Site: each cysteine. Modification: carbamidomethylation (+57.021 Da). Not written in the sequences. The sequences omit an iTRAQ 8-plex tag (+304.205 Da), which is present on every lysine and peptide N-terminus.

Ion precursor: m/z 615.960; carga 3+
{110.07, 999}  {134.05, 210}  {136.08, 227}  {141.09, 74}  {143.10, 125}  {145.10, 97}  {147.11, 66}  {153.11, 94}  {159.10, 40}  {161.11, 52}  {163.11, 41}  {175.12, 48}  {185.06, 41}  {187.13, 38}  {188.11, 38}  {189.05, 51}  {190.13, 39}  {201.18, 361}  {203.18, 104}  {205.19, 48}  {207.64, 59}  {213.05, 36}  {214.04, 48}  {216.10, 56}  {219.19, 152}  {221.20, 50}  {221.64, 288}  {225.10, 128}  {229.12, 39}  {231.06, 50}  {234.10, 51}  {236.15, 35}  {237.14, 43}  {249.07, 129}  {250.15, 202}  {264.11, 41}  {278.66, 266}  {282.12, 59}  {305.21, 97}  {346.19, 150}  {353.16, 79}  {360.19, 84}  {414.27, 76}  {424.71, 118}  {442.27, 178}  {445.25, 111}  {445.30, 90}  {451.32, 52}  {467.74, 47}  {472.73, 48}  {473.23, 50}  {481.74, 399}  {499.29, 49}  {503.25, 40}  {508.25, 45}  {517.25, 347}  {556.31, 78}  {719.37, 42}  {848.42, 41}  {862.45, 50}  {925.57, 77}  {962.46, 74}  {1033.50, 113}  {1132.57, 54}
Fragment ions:
mz,ion
134.05,y1 +D
249.07,y2 +D
442.27,b1 +H
221.64,b1²⁺
499.29,b2 +G
250.15,b2²⁺
556.31,b3 +G
278.66,b3²⁺
719.37,b4 +Y
360.19,b4²⁺
848.42,b5 +E
424.71,b5²⁺
962.46,b6 +N
481.74,b6²⁺
1033.50,b7 +A
517.25,b7²⁺
1132.57,b8 +V
231.06,y2-H2O
472.73,b6-H2O²⁺
473.23,b6-NH3²⁺
508.25,b7-H2O²⁺
414.27,a1
216.10,internal SGA
225.10,internal HS
229.12,internal LD
237.14,internal VH
264.11,internal HSG-H2O
282.12,internal HSG
353.16,internal HSGA
110.07,Imm-H
136.08,Imm-Y
305.21,whole tag
Top hit: HGGYENAVHSGALDD
Probability: 99%
Modified residues: only the fixed ones
Chemical formula: C71[13C]7H116N23[15N]O28
Share of listed intensity explained: 66%
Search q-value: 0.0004

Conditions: The biological source of the sample is Rattus rattus. The protein sample was treated with trypsin for digestion. These are HCD spectra acquired on LTQ Orbitrap Velos.